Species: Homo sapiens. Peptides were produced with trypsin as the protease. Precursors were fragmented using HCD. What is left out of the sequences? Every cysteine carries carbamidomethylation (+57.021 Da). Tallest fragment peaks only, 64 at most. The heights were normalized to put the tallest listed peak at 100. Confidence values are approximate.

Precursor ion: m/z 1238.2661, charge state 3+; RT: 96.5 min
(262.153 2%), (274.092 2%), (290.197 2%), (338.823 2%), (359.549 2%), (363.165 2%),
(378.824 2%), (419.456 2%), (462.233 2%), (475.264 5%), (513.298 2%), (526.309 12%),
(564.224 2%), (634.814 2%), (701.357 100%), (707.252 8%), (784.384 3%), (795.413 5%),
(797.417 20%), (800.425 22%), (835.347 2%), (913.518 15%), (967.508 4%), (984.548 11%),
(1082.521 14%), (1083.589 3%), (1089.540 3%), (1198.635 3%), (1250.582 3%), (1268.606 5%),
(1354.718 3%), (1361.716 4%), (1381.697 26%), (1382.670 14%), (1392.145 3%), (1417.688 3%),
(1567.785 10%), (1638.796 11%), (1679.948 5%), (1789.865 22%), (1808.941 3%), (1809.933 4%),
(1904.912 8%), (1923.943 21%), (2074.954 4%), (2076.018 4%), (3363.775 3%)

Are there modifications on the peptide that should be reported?
Yes. The peptide carries the following: deamidation on N7.

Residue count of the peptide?
Peptide length = 33 residues.

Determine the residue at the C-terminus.
The residue is arginine (R).

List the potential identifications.
RQQLPGN[Deamidated]ATDWIWAGLDPDTDYDVALVPESNVR [0.95]

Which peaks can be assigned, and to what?
y4 at 475.264, b4 at 526.309, b11^2 at 634.814, y6 at 701.357, int(PDTDYD) at 707.252, b13^2 at 784.384, b7 at 795.413, y7 at 800.425, y8 at 913.518, b9 at 967.508, y9 at 984.548, b10 at 1082.521, y11 at 1198.635, b11-18 at 1250.582, b11 at 1268.606, y12 at 1361.716, b12 at 1381.697, b25-17^2 at 1392.145, b13 at 1567.785, b14 at 1638.796, y16 at 1789.865, b16 at 1808.941, b16 13C at 1809.933, y17 at 1904.912, b17 at 1923.943, y19 at 2074.954

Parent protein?
von Willebrand factor A domain-containing protein 1 (VWA1, Q6PCB0), residues 258 to 290.

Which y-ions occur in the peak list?
y4, y6, y7, y8, y9, y11, y12, y16, y17 and y19.